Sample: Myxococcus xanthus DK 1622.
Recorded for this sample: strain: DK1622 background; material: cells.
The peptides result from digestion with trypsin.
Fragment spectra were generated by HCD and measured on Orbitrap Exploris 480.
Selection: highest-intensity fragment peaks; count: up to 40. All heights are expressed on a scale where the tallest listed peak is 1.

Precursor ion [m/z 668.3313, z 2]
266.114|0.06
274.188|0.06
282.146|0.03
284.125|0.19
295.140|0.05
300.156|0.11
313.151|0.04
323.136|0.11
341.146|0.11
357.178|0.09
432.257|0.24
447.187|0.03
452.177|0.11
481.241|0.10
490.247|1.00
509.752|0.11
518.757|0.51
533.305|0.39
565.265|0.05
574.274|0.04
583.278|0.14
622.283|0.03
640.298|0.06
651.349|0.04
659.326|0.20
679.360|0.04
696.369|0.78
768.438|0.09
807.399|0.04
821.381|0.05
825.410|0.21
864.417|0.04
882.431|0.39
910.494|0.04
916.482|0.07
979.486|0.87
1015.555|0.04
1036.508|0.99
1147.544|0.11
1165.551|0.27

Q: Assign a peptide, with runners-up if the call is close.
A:
1) GLEGPGEYTGTVR, very strong, 99%

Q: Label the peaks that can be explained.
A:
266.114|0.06 [int EGP-H2O]
274.188|0.06 [y(2)]
282.146|0.03 [b(3)-H2O]
284.125|0.19 [int EGP]
295.140|0.05 [none]
300.156|0.11 [b(3)]
313.151|0.04 [none]
323.136|0.11 [none]
341.146|0.11 [int EGPG]
357.178|0.09 [b(4)]
432.257|0.24 [y(4)]
447.187|0.03 [int PGEY]
452.177|0.11 [none]
481.241|0.10 [y(9)-H2O++]
490.247|1.00 [y(9)++]
509.752|0.11 [y(10)-H2O++]
518.757|0.51 [y(10)++]
533.305|0.39 [y(5)]
565.265|0.05 [none]
574.274|0.04 [y(11)-H2O++]
583.278|0.14 [y(11)++]
622.283|0.03 [b(7)-H2O]
640.298|0.06 [b(7)]
651.349|0.04 [none]
659.326|0.20 [prec-H2O++]
679.360|0.04 [none]
696.369|0.78 [y(6)]
768.438|0.09 [none]
807.399|0.04 [y(7)-H2O]
821.381|0.05 [none]
825.410|0.21 [y(7)]
864.417|0.04 [y(8)-H2O]
882.431|0.39 [y(8)]
910.494|0.04 [none]
916.482|0.07 [none]
979.486|0.87 [y(9)]
1015.555|0.04 [none]
1036.508|0.99 [y(10)]
1147.544|0.11 [y(11)-H2O]
1165.551|0.27 [y(11)]